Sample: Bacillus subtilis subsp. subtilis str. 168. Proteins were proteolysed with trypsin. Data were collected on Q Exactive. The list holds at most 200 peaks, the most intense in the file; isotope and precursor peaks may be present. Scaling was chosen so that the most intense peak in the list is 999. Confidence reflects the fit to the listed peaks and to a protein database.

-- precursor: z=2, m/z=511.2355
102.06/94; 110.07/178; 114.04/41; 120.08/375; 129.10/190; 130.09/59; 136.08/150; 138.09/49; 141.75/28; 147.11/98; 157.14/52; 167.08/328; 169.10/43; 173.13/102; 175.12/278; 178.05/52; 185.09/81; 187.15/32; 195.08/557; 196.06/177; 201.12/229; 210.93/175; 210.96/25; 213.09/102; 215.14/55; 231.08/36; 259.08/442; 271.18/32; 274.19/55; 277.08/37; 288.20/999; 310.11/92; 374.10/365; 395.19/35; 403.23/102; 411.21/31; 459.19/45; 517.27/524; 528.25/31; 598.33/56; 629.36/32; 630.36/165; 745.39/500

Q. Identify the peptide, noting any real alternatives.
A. EM[Oxidation]DINDLR
Estimated confidence: almost certain, 99%
Not ruled out: -

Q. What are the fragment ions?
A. 175.12 is y1, 288.20 is y2, 403.23 is y3, 517.27 is y4, 630.36 is y5, 745.39 is y6, 277.08 is b2, 271.18 is y2-NH3, 213.09 is b2-CH4SO, 259.08 is b2-H2O, 374.10 is b3-H2O, 102.06 is a1

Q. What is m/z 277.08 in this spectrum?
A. m/z 277.08 represents b2, namely the first 2 residues (EM), charge 1+.